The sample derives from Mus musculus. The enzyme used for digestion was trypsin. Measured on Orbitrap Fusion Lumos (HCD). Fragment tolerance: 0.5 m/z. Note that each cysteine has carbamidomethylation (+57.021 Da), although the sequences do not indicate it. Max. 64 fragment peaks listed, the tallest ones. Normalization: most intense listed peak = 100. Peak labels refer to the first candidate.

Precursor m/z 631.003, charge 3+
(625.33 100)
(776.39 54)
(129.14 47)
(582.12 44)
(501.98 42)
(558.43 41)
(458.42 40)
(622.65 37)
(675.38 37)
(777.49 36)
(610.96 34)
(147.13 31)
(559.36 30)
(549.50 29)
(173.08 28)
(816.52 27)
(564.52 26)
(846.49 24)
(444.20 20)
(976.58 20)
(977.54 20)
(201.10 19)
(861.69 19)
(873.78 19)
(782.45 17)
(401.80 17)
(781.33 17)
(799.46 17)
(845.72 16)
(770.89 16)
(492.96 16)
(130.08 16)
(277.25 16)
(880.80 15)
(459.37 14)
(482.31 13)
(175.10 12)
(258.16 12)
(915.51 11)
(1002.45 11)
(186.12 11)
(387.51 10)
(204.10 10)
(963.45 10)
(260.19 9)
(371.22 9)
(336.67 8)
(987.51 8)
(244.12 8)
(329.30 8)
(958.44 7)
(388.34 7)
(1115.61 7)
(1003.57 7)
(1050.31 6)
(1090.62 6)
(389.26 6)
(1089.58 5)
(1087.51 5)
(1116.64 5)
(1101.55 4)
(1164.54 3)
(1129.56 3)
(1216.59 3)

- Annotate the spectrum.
  147.13 is y1+, 675.38 is y6+, 776.39 is y7+, 976.58 is y9+, 1089.58 is y10+, 816.52 is y14++, 880.80 is y15++, 260.19 is b2+, 401.80 is b6++, 915.51 is b7+, 458.42 is b7++, 1002.45 is b8+, 1115.61 is b9+, 558.43 is b9++, 1216.59 is b10+, 129.14 is y1-H2O+, 258.16 is y2-NH3+, 958.44 is y9-H2O+, 492.96 is b8-H2O++, 549.50 is b9-H2O++, 371.22 is b3-H2O+ or y3-NH3+, 625.33 is precursor-H2O+++, 1003.57 is b8+ isotope, 1116.64 is b9+ isotope

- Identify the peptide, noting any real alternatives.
  MKERQELSLTEASLQK 99%

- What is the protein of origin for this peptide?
  Unconventional myosin-X (Myo10, F8VQB6), residues 902 to 917.

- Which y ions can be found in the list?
  y1, y6, y7, y9, y10, y14 and y15.

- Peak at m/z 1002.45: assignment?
  The signal at m/z 1002.45 corresponds to b8+, namely the first 8 residues (MKERQELS), charge 1+.